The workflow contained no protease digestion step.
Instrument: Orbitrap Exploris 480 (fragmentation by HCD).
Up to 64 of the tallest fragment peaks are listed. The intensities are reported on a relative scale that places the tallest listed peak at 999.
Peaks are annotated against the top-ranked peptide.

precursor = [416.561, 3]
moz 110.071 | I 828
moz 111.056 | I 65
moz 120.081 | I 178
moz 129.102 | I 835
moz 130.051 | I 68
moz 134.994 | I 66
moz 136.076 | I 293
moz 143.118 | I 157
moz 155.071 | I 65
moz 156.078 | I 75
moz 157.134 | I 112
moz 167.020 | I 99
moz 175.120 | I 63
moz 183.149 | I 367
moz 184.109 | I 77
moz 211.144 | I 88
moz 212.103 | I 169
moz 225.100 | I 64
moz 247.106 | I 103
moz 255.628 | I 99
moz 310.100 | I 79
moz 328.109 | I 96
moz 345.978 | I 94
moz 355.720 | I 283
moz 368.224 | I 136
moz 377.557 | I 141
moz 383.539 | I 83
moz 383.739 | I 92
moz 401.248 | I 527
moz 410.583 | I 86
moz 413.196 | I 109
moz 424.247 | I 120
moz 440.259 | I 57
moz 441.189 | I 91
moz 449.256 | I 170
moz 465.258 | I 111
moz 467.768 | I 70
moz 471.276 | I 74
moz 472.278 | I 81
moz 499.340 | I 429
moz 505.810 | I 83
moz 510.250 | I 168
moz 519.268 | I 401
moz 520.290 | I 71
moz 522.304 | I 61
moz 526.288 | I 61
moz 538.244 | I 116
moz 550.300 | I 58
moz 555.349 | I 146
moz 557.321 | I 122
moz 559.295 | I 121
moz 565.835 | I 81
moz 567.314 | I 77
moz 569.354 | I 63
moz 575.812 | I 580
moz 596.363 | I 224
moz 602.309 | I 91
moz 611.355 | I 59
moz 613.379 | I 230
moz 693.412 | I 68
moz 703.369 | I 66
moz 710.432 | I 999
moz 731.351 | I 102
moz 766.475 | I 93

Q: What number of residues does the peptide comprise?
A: Number of residues: 11.

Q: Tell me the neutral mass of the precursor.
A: From (m/z − 1.00728) × 3 we get 1246.661 Da.

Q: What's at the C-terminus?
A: Valine [V].

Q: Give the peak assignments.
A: 110.071 is immonium H | 183.149 is a2 | 184.109 is int(PN-CO) | 211.144 is b2 | 212.103 is int(PN) | 225.100 is int(SH) | 310.100 is int(CSH-H2O) | 328.109 is int(CSH) | 355.720 is y6 2+ | 424.247 is y7 2+ | 441.189 is int(LCSH) | 465.258 is int(PNPR) | 467.768 is y8 2+ | 499.340 is y4 | 510.250 is a5 | 519.268 is y9 2+ | 538.244 is b5 | 575.812 is y10 2+ | 613.379 is y5 | 693.412 is y6-NH3 | 710.432 is y6

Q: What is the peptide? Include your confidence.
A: {"PLCSHPNPRKV": "near certain"}

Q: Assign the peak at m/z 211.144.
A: m/z 211.144: b2, the first 2 residues (PL), charge 1+.